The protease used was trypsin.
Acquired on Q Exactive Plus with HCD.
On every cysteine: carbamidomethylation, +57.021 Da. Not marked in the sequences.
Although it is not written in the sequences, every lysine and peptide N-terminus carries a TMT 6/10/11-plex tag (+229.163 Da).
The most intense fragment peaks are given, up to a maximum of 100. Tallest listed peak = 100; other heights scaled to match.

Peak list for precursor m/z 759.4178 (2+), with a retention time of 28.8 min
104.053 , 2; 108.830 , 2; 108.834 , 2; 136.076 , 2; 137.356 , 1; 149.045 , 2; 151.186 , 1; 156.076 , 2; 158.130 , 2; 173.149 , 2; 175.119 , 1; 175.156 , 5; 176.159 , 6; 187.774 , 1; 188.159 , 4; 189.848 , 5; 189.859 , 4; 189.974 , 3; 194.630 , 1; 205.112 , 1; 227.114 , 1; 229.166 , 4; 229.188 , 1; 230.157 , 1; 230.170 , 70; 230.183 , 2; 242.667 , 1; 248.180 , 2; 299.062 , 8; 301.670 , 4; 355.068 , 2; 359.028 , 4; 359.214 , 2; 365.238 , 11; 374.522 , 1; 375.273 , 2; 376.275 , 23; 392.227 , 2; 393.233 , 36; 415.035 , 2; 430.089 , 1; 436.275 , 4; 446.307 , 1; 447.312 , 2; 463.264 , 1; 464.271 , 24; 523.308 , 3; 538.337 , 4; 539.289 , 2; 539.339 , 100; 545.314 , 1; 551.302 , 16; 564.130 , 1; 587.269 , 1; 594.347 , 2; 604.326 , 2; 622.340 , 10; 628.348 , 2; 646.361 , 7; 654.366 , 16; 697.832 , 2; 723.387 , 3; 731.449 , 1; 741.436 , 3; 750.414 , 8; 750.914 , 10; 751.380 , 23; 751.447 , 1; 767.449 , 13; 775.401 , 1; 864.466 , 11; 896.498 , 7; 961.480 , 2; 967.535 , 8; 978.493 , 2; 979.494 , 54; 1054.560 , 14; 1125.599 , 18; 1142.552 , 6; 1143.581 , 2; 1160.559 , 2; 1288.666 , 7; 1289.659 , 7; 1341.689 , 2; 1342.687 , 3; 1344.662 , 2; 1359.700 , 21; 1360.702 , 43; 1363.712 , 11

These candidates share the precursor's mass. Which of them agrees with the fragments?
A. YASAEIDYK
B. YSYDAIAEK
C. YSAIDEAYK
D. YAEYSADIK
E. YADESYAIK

(A)
b and y ions that find a matching peak: 16 for A, 4 for B, 8 for C, 7 for D and 6 for E.

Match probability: 99%
Matched peaks: 376.275 y1, 539.339 y2, 654.366 y3, 767.449 y4, 896.498 y5, 967.535 y6, 1054.560 y7, 1125.599 y8, 393.233 b1, 464.271 b2, 551.302 b3, 622.340 b4, 751.380 b5, 864.466 b6, 979.494 b7, 1142.552 b8, 604.326 b4-H2O, 961.480 b7-H2O, 365.238 a1, 436.275 a2, 523.308 a3, 594.347 a4, 723.387 a5, 750.414 prec-H2O²⁺, 136.076 Imm-Y, 230.170 tag ion, 750.914 prec-H2O²⁺ iso1